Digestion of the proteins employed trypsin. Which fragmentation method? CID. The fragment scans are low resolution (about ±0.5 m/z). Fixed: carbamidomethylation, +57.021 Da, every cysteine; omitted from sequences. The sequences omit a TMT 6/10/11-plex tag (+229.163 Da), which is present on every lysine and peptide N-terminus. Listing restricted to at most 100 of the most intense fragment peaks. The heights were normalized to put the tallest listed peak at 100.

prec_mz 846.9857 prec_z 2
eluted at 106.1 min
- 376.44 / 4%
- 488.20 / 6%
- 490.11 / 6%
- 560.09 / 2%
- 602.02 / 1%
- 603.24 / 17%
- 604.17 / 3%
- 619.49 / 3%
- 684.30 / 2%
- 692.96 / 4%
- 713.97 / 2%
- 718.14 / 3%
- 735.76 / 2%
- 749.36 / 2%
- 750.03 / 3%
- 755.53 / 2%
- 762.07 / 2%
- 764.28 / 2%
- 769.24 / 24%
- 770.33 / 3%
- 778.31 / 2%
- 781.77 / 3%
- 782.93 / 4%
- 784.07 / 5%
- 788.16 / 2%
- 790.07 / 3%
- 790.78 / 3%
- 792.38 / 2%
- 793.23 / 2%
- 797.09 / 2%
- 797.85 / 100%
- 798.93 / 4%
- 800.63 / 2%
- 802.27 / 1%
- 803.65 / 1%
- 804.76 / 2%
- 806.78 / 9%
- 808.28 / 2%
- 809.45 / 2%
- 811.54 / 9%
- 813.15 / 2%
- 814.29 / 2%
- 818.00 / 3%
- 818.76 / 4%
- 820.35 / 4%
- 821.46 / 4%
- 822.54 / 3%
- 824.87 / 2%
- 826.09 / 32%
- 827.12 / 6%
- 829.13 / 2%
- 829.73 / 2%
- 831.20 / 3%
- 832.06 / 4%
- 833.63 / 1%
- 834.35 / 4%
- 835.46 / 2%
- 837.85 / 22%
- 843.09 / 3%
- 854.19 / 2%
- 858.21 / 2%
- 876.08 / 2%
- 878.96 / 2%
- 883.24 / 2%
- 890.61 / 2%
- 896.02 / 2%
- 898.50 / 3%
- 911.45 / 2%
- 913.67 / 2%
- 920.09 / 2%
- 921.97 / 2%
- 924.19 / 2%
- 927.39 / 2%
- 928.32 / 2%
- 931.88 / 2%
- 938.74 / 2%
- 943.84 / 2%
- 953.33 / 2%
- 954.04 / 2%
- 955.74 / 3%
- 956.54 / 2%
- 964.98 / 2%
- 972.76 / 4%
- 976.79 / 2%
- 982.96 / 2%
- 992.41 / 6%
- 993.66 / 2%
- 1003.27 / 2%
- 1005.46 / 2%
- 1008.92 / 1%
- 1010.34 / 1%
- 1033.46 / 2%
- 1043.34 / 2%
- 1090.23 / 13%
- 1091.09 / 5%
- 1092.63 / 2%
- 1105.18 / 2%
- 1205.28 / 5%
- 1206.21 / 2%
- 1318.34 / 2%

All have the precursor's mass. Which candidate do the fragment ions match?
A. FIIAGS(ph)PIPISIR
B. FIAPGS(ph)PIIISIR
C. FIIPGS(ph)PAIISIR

FIIPGS(ph)PAIISIR, listed as C. Compare the matched b and y ions: 8 for A, 7 for B and 11 for C.

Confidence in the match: 0.90
Peak assignments:
- y4, 488.20
- b2, 490.11
- b3, 603.24
- b3 13C, 604.17
- y7, 769.24
- y7 13C, 770.33
- precursor-H3PO4^2, 797.85
- b6-H3PO4, 826.09
- b6-H3PO4 13C, 827.12
- precursor-H2O^2, 837.85
- b6, 924.19
- y10-H3PO4, 992.41
- y10, 1090.23
- y10 13C, 1091.09